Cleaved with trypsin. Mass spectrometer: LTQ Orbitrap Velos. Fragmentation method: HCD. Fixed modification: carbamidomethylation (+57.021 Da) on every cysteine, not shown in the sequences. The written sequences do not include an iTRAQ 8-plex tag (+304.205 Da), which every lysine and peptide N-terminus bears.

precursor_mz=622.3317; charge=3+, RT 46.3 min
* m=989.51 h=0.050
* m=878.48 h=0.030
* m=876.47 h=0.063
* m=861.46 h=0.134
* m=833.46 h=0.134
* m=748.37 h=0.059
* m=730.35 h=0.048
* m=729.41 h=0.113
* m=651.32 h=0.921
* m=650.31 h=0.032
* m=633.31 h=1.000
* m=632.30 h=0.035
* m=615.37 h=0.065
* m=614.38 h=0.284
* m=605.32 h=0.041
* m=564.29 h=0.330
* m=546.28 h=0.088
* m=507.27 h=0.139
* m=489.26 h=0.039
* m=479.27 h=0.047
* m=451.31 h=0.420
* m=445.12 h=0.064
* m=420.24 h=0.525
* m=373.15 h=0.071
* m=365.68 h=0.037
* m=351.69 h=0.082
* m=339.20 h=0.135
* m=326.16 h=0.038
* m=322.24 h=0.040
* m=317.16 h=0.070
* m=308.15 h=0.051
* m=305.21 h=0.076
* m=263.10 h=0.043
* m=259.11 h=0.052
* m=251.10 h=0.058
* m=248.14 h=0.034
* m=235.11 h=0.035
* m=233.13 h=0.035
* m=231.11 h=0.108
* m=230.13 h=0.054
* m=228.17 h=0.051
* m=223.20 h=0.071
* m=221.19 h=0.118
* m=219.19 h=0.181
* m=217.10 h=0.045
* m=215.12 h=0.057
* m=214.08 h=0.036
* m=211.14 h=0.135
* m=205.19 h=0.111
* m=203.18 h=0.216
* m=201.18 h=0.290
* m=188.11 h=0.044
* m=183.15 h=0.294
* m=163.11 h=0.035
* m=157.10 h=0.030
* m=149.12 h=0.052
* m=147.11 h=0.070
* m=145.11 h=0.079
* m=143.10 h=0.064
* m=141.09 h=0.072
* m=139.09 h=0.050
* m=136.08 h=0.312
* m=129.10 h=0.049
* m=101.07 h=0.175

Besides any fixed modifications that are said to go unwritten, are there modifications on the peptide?
Nope.

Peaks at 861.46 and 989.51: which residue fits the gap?
The gap comes to 128.05. The residue that fits is glutamine (Q), residue mass 128.06.

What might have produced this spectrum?
DSGSPLQFDYK (confidence 99%)

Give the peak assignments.
m/z 101.07: immonium Q
m/z 136.08: immonium Y
m/z 183.15: int PL-CO
m/z 211.14: int PL
m/z 235.11: int FD-CO
m/z 263.10: int FD
m/z 305.21: tag ion
m/z 339.20: int PLQ
m/z 420.24: b1
m/z 451.31: y1
m/z 479.27: a2
m/z 489.26: b2-H2O
m/z 507.27: b2
m/z 546.28: b3-H2O
m/z 564.29: b3
m/z 614.38: y2
m/z 615.37: y2 isotope
m/z 633.31: b4-H2O
m/z 651.32: b4
m/z 729.41: y3
m/z 748.37: b5
m/z 833.46: a6
m/z 861.46: b6
m/z 876.47: y4
m/z 989.51: b7

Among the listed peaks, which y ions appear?
y1, y2, y3 and y4.